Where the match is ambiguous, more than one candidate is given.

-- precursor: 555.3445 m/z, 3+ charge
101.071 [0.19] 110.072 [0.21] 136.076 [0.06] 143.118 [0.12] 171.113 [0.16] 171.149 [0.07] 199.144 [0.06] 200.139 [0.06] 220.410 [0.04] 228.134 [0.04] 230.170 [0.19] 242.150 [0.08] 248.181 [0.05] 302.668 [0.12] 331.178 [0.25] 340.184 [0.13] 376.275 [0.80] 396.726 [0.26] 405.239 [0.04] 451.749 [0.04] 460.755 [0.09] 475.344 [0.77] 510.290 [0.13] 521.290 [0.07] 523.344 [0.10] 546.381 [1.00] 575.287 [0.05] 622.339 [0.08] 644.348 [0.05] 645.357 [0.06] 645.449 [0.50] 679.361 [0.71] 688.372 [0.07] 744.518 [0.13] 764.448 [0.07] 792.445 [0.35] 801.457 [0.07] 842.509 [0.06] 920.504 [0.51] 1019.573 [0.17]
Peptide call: [+229.1629]-YQTGLQVVAVK[+229.1629], probability 0.99
PTMs: a TMT 6/10/11-plex tag on the N-terminus and a TMT 6/10/11-plex tag on K11 | Formula: C71[13C]8H132N16[15N]2O20 | Calculated mass: 1663.0074 Da | Precursor mass error: +2.5 ppm | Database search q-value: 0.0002 | Source protein: Protein HflK (hflK, A0A6P1ZMT4) | Organism: Oceanidesulfovibrio marinus | Neutral mass: 1663.012 Da
Annotated peaks: 376.275 is y(1), 475.344 is y(2), 546.381 is y(3), 645.449 is y(4), 744.518 is y(5), 521.290 is b(2), 622.339 is b(3), 679.361 is b(4), 792.445 is b(5), 920.504 is b(6), 1019.573 is b(7), 764.448 is a(5), 143.118 is internal GL-28, 171.113 is internal GL, 171.149 is internal VV-28, 199.144 is internal VV, 200.139 is internal QV-28, 228.134 is internal QV, 242.150 is internal LQ, 101.071 is imm(Q), 136.076 is imm(Y), 230.170 is whole tag

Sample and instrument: The analysed material came from Oceanidesulfovibrio marinus. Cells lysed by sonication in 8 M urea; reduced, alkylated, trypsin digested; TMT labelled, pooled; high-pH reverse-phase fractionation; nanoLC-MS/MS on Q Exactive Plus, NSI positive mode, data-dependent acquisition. The sample: run type: fraction series; strain: CS1; material: cells. Digestion of the proteins employed trypsin. Instrument: Q Exactive Plus, HCD.